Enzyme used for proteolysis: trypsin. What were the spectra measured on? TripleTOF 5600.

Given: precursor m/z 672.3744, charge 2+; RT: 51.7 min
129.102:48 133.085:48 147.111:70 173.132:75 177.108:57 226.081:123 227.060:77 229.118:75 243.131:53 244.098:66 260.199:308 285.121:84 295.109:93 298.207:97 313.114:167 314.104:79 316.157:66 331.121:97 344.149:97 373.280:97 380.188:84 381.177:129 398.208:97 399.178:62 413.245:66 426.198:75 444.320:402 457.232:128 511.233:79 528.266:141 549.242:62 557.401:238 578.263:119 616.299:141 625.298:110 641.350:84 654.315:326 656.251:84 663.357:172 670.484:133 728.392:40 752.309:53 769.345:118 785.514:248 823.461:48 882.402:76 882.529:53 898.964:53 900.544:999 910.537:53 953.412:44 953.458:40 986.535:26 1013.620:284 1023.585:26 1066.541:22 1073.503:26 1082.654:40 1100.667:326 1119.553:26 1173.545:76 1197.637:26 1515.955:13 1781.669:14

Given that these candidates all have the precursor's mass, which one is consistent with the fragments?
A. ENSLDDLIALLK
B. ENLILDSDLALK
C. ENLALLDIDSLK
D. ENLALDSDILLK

A
Number of matched b and y ions: 13 for A, 6 for B, 5 for C and 6 for D.

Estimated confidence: 0.99
Peak labels: {"147.111": "y1", "260.199": "y2", "373.280": "y3", "444.320": "y4", "557.401": "y5", "670.484": "y6", "785.514": "y7", "900.544": "y8", "1013.620": "y9", "1100.667": "y10", "244.098": "b2", "331.121": "b3", "1197.637": "b11", "129.102": "y1-H2O", "882.529": "y8-H2O", "1082.654": "y10-H2O", "226.081": "b2-H2O", "313.114": "b3-H2O", "314.104": "b3-NH3", "426.198": "b4-H2O", "656.251": "b6-H2O", "769.345": "b7-H2O", "953.458": "b9-H2O", "1066.541": "b10-H2O", "663.357": "precursor-H2O++", "229.118": "internal LD", "457.232": "internal LDDL"}